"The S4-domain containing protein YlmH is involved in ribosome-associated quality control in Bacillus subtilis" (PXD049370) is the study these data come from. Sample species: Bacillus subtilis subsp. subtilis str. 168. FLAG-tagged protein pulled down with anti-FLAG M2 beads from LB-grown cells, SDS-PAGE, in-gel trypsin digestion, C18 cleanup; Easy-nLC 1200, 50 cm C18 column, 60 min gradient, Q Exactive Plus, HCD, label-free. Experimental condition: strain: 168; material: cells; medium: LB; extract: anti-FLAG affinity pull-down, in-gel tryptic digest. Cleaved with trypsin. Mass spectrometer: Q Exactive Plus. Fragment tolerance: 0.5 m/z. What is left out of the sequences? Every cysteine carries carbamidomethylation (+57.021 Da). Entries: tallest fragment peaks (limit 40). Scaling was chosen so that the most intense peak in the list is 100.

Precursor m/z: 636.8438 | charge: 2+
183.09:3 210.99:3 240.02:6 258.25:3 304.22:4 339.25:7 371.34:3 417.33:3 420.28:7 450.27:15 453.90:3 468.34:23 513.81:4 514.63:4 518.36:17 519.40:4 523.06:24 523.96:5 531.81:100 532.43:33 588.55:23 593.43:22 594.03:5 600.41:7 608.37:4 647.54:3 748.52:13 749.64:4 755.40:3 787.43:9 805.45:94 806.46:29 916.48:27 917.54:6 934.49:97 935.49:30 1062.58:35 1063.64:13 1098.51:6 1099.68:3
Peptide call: PLKEGTETIER
How sure: confident
Mods: none
Calculated mass: 1271.6721 Da
Bond coverage: 9 of 10
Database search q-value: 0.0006
Protein match: DNA-directed RNA polymerase subunit beta' (rpoC, P37871)
Location: 828-838
Protein's organism: Bacillus subtilis
Observed mass: 1271.673 Da
Marked peaks:
ion	m/z
a2	183.09
y2	304.22
b3	339.25
y3	417.33
b4-H2O	450.27
b4	468.34
y4	518.36
y4 isotope	519.40
y9-H2O^2+	523.06
y9^2+	531.81
y10^2+	588.55
b6-H2O	608.37
y6	748.52
y6 isotope	749.64
b7	755.40
y7-H2O	787.43
y7	805.45
y7 isotope	806.46
y8-H2O	916.48
y8	934.49
y8 isotope	935.49
y9	1062.58
y9 isotope	1063.64
b10	1098.51
b10 isotope	1099.68